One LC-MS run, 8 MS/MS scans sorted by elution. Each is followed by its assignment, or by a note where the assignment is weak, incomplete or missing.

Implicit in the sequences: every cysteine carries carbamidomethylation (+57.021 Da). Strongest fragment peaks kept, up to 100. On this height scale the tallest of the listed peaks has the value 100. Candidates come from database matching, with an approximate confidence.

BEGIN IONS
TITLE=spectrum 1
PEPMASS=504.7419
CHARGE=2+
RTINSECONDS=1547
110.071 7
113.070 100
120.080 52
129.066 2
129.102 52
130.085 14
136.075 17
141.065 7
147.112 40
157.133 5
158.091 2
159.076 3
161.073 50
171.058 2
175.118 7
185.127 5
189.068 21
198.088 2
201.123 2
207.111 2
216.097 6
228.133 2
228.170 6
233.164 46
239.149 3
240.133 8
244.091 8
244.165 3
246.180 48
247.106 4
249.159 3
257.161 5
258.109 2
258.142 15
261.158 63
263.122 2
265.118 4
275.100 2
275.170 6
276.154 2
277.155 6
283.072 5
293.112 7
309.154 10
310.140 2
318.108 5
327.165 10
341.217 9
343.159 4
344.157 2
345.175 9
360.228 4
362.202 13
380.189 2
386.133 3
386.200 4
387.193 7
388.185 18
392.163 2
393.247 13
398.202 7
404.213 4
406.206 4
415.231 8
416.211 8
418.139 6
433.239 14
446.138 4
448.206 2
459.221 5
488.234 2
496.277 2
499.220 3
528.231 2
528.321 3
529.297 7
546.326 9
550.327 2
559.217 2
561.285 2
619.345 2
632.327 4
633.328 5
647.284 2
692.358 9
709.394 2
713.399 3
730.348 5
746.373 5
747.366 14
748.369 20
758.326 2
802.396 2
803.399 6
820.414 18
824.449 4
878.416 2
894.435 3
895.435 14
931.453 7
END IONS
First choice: GME[-18.0106]YLASQK (0.90)
Share of listed intensity explained: 36% | Bond coverage: 7 of 8
Peak assignments: {"y1-H2O": 129.10, "y1-NH3": 130.09, "Y immonium": 136.08, "y1": 147.11, "a2": 161.07, "b2-H2O": 171.06, "b2": 189.07, "y2-H2O": 257.16, "y2-NH3": 258.14, "y2": 275.17, "y3-NH3": 345.18, "y3": 362.20, "internal E[-18.0106]YL": 388.19, "y4-H2O": 415.23, "y4-NH3": 416.21, "y4": 433.24, "internal E[-18.0106]YLA": 459.22, "y5-NH3": 529.30, "y5": 546.33, "b6": 647.28, "y6-NH3": 692.36, "y6": 709.39, "y7-H2O": 802.40, "y7-NH3": 803.40, "y7": 820.41}

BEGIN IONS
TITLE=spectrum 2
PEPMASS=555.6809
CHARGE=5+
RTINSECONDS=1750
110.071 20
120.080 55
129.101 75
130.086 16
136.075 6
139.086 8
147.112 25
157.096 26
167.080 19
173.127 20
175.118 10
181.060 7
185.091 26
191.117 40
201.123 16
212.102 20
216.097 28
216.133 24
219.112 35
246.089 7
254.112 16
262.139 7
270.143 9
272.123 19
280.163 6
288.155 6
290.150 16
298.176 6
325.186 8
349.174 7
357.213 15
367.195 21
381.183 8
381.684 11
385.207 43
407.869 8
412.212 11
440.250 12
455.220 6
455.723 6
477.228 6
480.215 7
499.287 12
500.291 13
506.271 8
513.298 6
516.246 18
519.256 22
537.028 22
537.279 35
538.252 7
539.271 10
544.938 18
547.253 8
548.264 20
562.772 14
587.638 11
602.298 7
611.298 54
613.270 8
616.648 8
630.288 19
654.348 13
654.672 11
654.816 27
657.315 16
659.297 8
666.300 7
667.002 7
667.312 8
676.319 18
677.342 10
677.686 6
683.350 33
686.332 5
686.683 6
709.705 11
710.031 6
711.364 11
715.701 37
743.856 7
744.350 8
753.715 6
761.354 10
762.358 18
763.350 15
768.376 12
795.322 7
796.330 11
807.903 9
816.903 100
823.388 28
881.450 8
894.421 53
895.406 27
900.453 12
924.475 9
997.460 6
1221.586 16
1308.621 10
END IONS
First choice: PSSLMNPSLSKPNISPSHSRPPGGSDK (0.99)
Share of listed intensity explained: 58% | Bond coverage: 21 of 26
Peak assignments: {"H immonium": 110.07, "y1-H2O": 129.10, "y1-NH3": 130.09, "y1": 147.11, "a2": 157.10, "b2-H2O": 167.08, "internal SL-CO": 173.13, "b2": 185.09, "internal SL": 201.12, "internal NP": 212.10, "internal SK": 216.13, "internal MN": 246.09, "b3-H2O": 254.11, "y2": 262.14, "internal SSL-H2O": 270.14, "b3": 272.12, "internal PSL-H2O": 280.16, "internal SSL": 288.16, "internal PSL": 298.18, "internal PNI": 325.19, "y3": 349.17, "a4": 357.21, "b4-H2O": 367.20, "b4": 385.21, "y12+++": 407.87, "internal PSLSK": 513.30, "b5": 516.25, "y10++": 519.26, "y16+++": 544.94, "y11++": 562.77, "y17+++": 587.64, "y12-H2O++": 602.30, "y12++": 611.30, "y18+++": 616.65, "b6": 630.29, "y19+++": 654.35, "y13++": 654.82, "y7": 657.32, "b13++": 677.34, "y20+++": 683.35, "y14++": 711.36, "y21+++": 715.70, "y22+++": 753.72, "y15++": 768.38, "y16-H2O++": 807.90, "y16++": 816.90, "y9": 900.45, "y18++": 924.48, "b10-NH3": 997.46, "y12": 1221.59, "y13": 1308.62}

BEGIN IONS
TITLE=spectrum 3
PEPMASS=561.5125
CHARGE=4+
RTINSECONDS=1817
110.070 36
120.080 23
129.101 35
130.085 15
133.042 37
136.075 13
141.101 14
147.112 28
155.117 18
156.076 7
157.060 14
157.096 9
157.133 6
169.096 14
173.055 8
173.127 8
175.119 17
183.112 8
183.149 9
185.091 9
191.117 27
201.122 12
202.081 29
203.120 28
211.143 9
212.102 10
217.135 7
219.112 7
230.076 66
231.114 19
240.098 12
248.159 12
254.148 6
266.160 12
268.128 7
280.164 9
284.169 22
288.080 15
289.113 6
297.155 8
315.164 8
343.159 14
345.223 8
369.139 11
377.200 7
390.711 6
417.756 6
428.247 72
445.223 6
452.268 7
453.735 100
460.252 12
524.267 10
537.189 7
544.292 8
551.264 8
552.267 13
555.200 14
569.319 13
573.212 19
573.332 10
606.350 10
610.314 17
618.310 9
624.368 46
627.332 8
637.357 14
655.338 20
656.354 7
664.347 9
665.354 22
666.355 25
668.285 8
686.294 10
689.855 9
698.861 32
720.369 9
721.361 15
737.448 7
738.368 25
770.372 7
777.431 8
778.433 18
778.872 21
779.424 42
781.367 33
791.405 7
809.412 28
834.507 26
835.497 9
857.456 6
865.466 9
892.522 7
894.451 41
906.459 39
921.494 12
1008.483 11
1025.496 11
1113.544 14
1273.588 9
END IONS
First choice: N[+0.9840]GDPSTLCSGDSSRPALLEHK isolated at M+1 (0.90)
Share of listed intensity explained: 21% | Bond coverage: 9 of 20
Peak assignments: {"H immonium": 110.07, "y1-H2O": 129.10, "y1-NH3": 130.09, "C(cam) immonium": 133.04, "y1": 147.11, "b2": 173.06, "y2-H2O": 266.16, "y2": 284.17, "b3": 288.08, "b6-H2O": 555.20, "y10++": 569.32, "b6": 573.21, "y12++": 655.34, "b7-H2O": 668.29, "b7": 686.29, "y13-H2O++": 689.86, "y13++": 698.86, "y14++": 778.87}

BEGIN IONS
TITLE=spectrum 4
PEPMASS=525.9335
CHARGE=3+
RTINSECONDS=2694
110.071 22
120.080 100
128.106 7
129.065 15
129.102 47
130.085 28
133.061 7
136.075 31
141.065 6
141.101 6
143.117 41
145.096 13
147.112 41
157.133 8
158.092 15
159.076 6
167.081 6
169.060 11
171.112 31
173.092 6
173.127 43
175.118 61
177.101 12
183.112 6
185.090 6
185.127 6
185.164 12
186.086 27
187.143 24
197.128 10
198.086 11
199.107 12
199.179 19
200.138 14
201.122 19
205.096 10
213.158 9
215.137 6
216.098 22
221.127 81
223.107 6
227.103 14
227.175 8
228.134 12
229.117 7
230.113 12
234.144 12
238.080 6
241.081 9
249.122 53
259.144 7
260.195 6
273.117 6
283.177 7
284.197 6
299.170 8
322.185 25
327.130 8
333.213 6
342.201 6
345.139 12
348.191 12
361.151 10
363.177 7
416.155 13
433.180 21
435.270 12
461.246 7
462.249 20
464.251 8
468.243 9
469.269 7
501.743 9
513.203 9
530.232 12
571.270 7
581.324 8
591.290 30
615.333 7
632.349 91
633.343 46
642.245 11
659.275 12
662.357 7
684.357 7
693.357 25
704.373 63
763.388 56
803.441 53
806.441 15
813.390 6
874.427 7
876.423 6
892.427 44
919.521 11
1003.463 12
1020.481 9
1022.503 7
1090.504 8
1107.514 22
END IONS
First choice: LGIGQSQEMNT[-18.0106]LFR (0.90)
Share of listed intensity explained: 34% | Bond coverage: 10 of 13
Peak assignments: {"F immonium": 120.08, "a2": 143.12, "y1-NH3": 158.09, "b2": 171.11, "y1": 175.12, "internal GIG": 228.13, "internal GQS": 273.12, "b3": 284.20, "internal IGQ": 299.17, "y2": 322.19, "internal SQE-H2O": 327.13, "internal SQE": 345.14, "y3": 435.27, "b5": 469.27, "y8-H2O++": 501.74, "y5": 632.35, "b7": 684.36, "y6": 763.39, "b8": 813.39, "y7-H2O": 874.43, "y7": 892.43, "y8-NH3": 1003.46, "y8": 1020.48, "y9-NH3": 1090.50, "y9": 1107.51}

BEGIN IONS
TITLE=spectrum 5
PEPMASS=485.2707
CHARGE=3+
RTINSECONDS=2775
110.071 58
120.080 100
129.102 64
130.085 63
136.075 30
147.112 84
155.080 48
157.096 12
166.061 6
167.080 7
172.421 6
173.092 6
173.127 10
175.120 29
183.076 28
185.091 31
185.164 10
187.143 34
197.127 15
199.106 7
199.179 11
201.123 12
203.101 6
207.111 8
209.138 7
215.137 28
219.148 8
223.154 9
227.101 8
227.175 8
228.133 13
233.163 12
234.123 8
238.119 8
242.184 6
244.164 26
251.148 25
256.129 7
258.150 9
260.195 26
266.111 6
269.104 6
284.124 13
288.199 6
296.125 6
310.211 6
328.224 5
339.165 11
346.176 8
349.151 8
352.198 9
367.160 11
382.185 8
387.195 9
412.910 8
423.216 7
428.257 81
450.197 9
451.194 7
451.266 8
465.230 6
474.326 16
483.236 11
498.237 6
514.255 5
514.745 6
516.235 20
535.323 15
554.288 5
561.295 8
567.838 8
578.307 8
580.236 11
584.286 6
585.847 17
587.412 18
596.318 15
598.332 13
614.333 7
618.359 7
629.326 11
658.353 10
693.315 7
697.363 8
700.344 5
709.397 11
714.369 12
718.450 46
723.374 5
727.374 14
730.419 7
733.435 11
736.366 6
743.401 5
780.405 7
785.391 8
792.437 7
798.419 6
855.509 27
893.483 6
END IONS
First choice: [-18.0106]-EATTTLHMLTLLK (0.75)
Peak assignments: {"H immonium": 110.07, "y1-H2O": 129.10, "y1-NH3": 130.09, "y1": 147.11, "a2": 155.08, "b2": 183.08, "y3++": 187.14, "y2-H2O": 242.18, "a3": 256.13, "y2": 260.20, "b3-H2O": 266.11, "b3": 284.12, "internal LTL-H2O": 310.21, "internal LTL": 328.22, "internal MLT": 346.18, "internal TLH": 352.20, "b4-H2O": 367.16, "y7++": 428.26, "y4": 474.33, "internal TLHM": 483.24, "y9++": 535.32, "y10++": 585.85, "y5": 587.41, "y6": 718.45, "b7": 736.37, "y7": 855.51}

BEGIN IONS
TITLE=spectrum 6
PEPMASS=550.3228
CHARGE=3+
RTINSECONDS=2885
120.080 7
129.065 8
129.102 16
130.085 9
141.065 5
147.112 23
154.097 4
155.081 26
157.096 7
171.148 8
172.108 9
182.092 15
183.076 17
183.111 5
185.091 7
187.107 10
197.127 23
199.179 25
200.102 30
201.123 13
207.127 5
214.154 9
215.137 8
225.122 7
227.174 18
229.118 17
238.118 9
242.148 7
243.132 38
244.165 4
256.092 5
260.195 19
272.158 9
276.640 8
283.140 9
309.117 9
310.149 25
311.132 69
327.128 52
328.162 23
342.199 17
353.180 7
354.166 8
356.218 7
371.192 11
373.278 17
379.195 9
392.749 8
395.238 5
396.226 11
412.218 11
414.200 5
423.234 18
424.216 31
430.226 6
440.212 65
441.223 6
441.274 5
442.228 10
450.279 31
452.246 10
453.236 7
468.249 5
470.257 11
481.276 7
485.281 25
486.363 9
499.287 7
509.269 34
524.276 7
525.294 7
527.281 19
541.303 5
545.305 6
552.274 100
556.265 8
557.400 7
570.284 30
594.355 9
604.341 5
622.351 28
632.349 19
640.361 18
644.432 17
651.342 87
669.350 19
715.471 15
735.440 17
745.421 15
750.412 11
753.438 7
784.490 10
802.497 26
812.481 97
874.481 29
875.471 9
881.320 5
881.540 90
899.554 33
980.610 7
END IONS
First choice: not identified

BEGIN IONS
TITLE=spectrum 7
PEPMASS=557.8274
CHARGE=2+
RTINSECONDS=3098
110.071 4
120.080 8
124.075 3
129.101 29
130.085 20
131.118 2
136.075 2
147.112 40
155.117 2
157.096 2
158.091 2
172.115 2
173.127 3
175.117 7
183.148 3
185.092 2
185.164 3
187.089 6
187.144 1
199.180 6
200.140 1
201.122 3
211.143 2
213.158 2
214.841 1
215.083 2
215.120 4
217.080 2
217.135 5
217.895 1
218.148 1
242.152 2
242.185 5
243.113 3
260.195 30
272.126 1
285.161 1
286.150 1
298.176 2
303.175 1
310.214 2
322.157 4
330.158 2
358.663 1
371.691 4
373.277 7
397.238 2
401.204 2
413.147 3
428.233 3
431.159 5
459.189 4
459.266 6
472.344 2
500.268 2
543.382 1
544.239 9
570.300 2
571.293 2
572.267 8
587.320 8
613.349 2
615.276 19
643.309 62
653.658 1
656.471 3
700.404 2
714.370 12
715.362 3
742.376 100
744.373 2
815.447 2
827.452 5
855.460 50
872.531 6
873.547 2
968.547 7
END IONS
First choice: M[+15.9949]LS[-18.0106]ELAVILK (0.35) or M[+15.9949]LSE[-18.0106]LAVILK (0.30)
Peak assignments (best match): {"y1-H2O": 129.10, "y1-NH3": 130.09, "y1": 147.11, "internal VI-CO": 185.16, "internal VI": 213.16, "y2-H2O": 242.19, "b2-H2O": 243.11, "y2": 260.20, "y3": 373.28, "b4": 459.19, "y4": 472.34, "y5": 543.38, "b5": 572.27, "b6": 643.31, "y6": 656.47, "b7": 742.38, "b8": 855.46, "b9": 968.55}

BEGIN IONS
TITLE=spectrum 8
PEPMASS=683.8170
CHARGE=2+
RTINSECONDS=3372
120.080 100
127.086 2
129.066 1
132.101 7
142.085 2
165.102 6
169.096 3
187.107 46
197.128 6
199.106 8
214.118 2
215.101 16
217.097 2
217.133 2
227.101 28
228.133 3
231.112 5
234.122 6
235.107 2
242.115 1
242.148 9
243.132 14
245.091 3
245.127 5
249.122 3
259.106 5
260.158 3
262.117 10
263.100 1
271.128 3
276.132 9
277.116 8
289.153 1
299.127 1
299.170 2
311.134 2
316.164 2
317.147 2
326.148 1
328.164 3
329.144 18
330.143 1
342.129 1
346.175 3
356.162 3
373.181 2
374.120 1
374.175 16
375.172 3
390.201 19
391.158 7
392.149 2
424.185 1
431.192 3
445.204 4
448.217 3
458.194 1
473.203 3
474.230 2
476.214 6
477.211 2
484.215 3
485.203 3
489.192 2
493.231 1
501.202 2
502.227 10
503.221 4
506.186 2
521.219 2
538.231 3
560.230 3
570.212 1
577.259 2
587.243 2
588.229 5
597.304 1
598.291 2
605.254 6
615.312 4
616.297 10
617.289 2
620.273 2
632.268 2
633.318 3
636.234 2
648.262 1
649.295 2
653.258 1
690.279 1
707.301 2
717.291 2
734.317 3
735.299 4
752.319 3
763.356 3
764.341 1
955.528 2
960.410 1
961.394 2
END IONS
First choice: DVNFEFPE[-18.0106]FQL (0.85)
Share of listed intensity explained: 63% | Bond coverage: 8 of 10
Peak assignments: {"F immonium": 120.08, "y1": 132.10, "a2": 187.11, "internal VN": 214.12, "b2": 215.10, "internal FP-CO": 217.13, "internal E[-18.0106]F-CO": 231.11, "internal NF-CO": 234.12, "y2-H2O": 242.15, "y2-NH3": 243.13, "internal FP": 245.13, "internal FE-CO": 249.12, "internal E[-18.0106]F": 259.11, "y2": 260.16, "internal NF": 262.12, "internal FQ": 276.13, "internal FE": 277.12, "b3-H2O": 311.13, "b3": 329.14, "y3-NH3": 390.20, "internal NFE": 391.16, "internal FEF": 424.19, "a4": 448.22, "b4-H2O": 458.19, "b4": 476.21, "internal PE[-18.0106]FQ": 484.22, "internal EFPE[-18.0106]": 485.20, "a5": 577.26, "b5-H2O": 587.24, "b5-NH3": 588.23, "y5-H2O": 597.30, "y5-NH3": 598.29, "b5": 605.25, "y5": 615.31, "b6-H2O": 734.32, "b6-NH3": 735.30, "b6": 752.32, "b8": 960.41}

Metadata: The specimen is from Homo sapiens. Experimental condition: strain: A549; material: cell lysate immunoprecipitate; extract: anti-FLAG immunoprecipitation. Digested with trypsin. Instrument used: Orbitrap Exploris 480. Fragmentation used: HCD.